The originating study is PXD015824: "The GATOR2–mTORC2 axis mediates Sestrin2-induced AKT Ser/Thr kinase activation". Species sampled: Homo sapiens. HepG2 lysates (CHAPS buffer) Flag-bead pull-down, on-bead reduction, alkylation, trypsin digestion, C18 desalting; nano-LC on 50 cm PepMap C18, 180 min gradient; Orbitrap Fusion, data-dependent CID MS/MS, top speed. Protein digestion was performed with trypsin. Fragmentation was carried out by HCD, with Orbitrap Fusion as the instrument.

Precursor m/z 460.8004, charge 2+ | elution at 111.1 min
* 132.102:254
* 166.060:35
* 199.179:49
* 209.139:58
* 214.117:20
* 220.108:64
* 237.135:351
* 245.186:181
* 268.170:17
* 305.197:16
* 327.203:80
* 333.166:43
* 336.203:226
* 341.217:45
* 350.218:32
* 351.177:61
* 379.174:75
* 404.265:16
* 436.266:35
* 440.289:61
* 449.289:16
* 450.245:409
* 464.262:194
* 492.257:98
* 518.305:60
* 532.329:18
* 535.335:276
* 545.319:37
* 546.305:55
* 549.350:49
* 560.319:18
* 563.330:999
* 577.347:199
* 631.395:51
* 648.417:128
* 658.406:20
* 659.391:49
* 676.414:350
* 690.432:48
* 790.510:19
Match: VHVNLLLI [50%] or VHVNLLLL [50%]
Mass alone cannot separate the I and L versions.
Measured neutral mass: 919.586 Da
Identified fragments (top candidate): 132.102 [y1], 245.186 [y2], 237.135 [b2], 336.203 [b3], 450.245 [b4], 563.330 [b5], 676.414 [b6], 545.319 [b5-H2O], 546.305 [b5-NH3], 658.406 [b6-H2O], 659.391 [b6-NH3], 209.139 [a2], 535.335 [a5], 648.417 [a6], 214.117 [internal-VN], 327.203 [internal-VNL], 341.217 [internal-NLL], 351.177 [internal-HVN], 440.289 [internal-VNLL], 464.262 [internal-HVNL]